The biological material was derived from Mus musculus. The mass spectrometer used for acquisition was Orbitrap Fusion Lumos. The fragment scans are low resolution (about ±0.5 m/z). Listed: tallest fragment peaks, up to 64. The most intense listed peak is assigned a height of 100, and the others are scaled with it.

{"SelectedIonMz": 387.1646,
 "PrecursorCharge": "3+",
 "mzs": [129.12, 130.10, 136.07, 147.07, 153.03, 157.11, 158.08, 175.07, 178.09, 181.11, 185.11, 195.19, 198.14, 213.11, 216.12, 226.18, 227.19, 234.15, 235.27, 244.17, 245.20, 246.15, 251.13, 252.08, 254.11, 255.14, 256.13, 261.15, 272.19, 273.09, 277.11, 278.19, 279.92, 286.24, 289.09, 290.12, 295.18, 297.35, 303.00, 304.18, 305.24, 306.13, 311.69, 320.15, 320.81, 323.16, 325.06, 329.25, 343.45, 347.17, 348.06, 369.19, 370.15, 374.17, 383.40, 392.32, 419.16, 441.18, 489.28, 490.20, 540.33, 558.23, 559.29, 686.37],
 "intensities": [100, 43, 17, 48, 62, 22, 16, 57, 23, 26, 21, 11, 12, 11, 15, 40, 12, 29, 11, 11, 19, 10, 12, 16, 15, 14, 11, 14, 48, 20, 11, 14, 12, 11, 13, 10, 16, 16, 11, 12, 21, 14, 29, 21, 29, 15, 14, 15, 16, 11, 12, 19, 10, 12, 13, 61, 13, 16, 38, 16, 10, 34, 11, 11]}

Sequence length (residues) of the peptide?
The peptide is 10 residues long.

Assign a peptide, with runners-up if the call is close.
T(+79.97)PPKS(+79.97)PSASK
Confidence: confident

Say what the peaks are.
147.07 y1, 234.15 y2, 305.24 y3, 153.03 y3(2+), 392.32 y4, 489.28 y5, 245.20 y5(2+), 441.18 y8(2+), 129.12 y1-H2O, 216.12 y2-H2O, 374.17 y4-H2O, 686.37 y7-H3PO4, 181.11 b2-H3PO4, 278.19 b3-H3PO4, 251.13 a2, 490.20 y5 iso1